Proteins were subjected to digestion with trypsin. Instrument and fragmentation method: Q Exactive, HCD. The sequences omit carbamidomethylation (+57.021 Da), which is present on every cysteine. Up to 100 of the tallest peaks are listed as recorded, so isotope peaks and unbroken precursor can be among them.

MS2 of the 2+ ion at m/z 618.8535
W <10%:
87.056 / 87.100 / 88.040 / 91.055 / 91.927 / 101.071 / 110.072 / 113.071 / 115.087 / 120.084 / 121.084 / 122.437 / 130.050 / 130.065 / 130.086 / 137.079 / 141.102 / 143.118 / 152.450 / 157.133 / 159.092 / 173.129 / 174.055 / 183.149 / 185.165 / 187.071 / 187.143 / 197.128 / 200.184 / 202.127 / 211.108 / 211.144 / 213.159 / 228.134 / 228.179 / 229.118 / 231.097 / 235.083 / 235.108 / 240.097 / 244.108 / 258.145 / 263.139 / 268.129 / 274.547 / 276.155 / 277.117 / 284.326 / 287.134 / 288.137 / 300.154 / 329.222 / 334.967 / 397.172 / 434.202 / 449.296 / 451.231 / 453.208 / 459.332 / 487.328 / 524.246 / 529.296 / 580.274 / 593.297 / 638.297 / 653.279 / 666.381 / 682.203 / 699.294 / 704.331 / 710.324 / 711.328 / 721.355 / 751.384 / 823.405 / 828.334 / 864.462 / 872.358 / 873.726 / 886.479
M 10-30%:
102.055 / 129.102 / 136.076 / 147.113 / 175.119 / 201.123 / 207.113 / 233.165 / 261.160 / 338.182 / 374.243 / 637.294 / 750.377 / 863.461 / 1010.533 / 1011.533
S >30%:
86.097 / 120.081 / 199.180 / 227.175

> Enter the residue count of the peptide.
Residue count: 10.

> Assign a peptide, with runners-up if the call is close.
LLFLIGEFER
Conf.: 99%
Alternatives: nothing close

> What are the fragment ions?
86.097 (imm. L/I); 120.081 (imm. F); 199.180 (a2); 227.175 (b2); 637.294 (y5); 750.377 (y6); 1010.533 (y8); 102.055 (imm. E); 863.461 (y7); 374.243 (b3); 175.119 (y1); 233.165 (internal-LF-CO); 261.160 (internal-LF); 1011.533 (y8 isotope); 751.384 (y6 isotope); 187.071 (internal-GE); 638.297 (y5 isotope); 451.231 (y3); 864.462 (y7 isotope); 87.100 (imm. L/I isotope); 287.134 (y2-NH3); 459.332 (a4); 487.328 (b4); 200.184 (a2 isotope); 434.202 (y3-NH3); 121.084 (imm. F isotope); 228.179 (b2 isotope); 300.154 (internal-IGE); 277.117 (internal-EF); 580.274 (y4)

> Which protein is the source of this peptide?
Na/Pi-cotransporter II-related protein (Cthe_2810, A3DJ80, Acetivibrio thermocellus), residues 419 to 428.

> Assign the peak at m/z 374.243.
m/z 374.243: b3, the first 3 residues (LLF), charge 1+.

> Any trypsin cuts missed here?
None were missed.